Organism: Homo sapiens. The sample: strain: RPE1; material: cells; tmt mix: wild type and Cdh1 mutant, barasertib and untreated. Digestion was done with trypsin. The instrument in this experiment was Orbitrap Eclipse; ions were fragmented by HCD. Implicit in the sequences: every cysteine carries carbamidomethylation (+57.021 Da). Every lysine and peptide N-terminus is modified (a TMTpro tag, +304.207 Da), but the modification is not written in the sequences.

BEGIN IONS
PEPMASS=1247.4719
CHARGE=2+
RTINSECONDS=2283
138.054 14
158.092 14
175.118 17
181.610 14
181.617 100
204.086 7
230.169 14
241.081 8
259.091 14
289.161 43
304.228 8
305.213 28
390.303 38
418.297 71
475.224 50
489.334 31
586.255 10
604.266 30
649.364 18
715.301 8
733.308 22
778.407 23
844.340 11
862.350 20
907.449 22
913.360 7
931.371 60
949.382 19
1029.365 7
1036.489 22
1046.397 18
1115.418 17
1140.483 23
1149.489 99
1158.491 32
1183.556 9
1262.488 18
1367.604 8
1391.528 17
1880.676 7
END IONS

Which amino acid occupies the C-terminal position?
It is arginine (R).

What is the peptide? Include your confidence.
IACEEEFS(+79.97)DS(+79.97)EEEGEGGR, probability 0.99

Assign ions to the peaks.
y1-NH3 (158.09), y1 (175.12), int EE-H2O (241.08), int EE (259.09), y3 (289.16), whole tag (305.21), a1 (390.30), b1 (418.30), y5 (475.22), b2 (489.33), y6-H2O (586.26), y6 (604.27), b3 (649.36), y7-H2O (715.30), y7 (733.31), b4 (778.41), y8-H2O (844.34), y8 (862.35), b5 (907.45), y9-H3PO4 (931.37), b6 (1036.49), y10-H3PO4 (1046.40), b7 (1183.56), b9-H3PO4 (1367.60)

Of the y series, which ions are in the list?
y1, y3, y5, y6, y7 and y8.

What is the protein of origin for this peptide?
Histone deacetylase 1 (HDAC1, Q13547), residues 414 to 431.

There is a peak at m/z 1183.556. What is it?
m/z 1183.556 = b7; the first 7 residues (IACEEEF), charge 1+.